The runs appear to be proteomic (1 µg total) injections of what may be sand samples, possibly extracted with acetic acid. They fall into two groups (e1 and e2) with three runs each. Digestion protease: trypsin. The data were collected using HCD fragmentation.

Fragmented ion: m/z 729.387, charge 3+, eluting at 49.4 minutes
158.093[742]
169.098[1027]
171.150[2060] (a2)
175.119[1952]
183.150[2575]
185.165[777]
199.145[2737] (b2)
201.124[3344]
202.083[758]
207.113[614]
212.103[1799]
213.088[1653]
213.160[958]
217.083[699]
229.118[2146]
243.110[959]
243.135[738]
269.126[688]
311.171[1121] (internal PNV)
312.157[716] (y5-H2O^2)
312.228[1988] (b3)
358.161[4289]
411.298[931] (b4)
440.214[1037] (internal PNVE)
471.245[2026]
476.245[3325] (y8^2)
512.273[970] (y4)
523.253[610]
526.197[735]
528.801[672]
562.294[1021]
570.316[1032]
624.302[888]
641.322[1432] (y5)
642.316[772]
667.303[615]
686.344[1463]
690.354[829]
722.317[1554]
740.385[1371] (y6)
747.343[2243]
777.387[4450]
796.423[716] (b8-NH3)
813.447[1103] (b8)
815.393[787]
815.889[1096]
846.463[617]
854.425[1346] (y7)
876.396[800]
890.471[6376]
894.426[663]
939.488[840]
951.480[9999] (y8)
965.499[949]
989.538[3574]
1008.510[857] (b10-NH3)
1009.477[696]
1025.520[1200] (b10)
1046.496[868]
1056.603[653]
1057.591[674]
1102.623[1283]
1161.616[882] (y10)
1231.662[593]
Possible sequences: {"VVIVNSNSPDPIPNVETTYK": "very high, 99%"}
Modifications: none
Formula: C97H156N24O33
Bonds covered: 10 of 19